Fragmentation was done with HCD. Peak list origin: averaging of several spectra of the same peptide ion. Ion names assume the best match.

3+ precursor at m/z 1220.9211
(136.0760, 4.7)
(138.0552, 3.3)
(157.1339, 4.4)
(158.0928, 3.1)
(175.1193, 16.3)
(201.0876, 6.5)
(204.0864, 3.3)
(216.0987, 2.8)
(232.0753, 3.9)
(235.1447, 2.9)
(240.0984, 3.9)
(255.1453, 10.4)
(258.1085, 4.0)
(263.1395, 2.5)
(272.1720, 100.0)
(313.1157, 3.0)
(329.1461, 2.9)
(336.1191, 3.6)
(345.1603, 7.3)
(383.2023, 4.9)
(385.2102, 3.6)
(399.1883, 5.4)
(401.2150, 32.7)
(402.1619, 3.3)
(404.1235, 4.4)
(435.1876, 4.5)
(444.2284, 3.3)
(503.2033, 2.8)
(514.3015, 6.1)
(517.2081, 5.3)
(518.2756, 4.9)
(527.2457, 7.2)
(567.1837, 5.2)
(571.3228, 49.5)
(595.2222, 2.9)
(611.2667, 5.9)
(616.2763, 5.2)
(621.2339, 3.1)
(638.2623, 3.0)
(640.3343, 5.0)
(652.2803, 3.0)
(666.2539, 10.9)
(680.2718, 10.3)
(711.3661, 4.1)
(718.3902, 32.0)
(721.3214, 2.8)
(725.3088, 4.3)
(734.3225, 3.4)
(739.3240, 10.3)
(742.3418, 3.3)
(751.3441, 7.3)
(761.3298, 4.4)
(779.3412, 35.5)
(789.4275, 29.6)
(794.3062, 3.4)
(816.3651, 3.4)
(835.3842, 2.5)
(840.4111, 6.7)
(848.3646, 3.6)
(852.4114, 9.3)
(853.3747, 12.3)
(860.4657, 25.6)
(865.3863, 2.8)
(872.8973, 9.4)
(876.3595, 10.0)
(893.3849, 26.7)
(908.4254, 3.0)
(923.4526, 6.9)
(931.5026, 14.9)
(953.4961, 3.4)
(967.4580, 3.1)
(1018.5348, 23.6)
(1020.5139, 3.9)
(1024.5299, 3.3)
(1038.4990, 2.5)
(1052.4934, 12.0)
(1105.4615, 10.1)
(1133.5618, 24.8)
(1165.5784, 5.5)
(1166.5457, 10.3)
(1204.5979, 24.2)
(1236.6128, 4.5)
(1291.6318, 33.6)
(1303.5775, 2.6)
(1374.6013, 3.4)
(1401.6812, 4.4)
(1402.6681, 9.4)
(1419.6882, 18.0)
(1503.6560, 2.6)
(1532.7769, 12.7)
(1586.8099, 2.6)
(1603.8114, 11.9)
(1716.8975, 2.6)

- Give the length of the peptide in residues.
  Length: 35 residues.

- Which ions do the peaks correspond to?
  [(136.0760, "immonium Y"), (158.0928, "y(1)-NH3"), (175.1193, "y(1)"), (201.0876, "internal AE"), (216.0987, "internal QS"), (232.0753, "internal C(+57.02)A"), (235.1447, "a(2)"), (240.0984, "internal EQ-H2O"), (255.1453, "y(2)-NH3"), (258.1085, "internal EQ"), (263.1395, "b(2)"), (272.1720, "y(2)"), (329.1461, "internal AEQ"), (336.1191, "internal YGD"), (345.1603, "internal C(+57.02)AI"), (383.2023, "y(3)-H2O"), (385.2102, "internal AEIA"), (399.1883, "internal PTAE"), (401.2150, "y(3)"), (402.1619, "internal QSAD"), (404.1235, "internal GDC(+57.02)A"), (435.1876, "b(4)"), (514.3015, "y(4)"), (527.2457, "internal PTAEQ"), (571.3228, "y(5)"), (595.2222, "b(5)"), (611.2667, "internal PDPTAE"), (638.2623, "a(6)"), (640.3343, "internal PTAEQL"), (666.2539, "b(6)"), (718.3902, "y(6)"), (751.3441, "a(7)"), (761.3298, "b(7)-H2O"), (779.3412, "b(7)"), (789.4275, "y(7)"), (860.4657, "y(8)"), (865.3863, "a(8)"), (876.3595, "b(8)-NH3"), (893.3849, "b(8)"), (931.5026, "y(9)"), (1018.5348, "y(10)"), (1105.4615, "b(10)"), (1133.5618, "y(11)"), (1204.5979, "y(12)"), (1291.6318, "y(13)"), (1303.5775, "b(12)"), (1374.6013, "b(13)"), (1401.6812, "y(14)-H2O"), (1402.6681, "y(14)-NH3"), (1419.6882, "y(14)"), (1503.6560, "b(14)"), (1532.7769, "y(15)"), (1603.8114, "y(16)"), (1716.8975, "y(17)")]

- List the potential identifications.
  1. VYGDC(+57.02)AINPDPTAEQLAEIAIQSADSAAAFGIEPR | confident

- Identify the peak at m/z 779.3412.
  Assignment for m/z 779.3412: b(7), i.e. the first 7 residues (VYGDCAI), charge 1+.

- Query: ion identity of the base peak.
  You are looking at y(2) at m/z 272.1720, which corresponds to the last 2 residues (PR), charge 1+.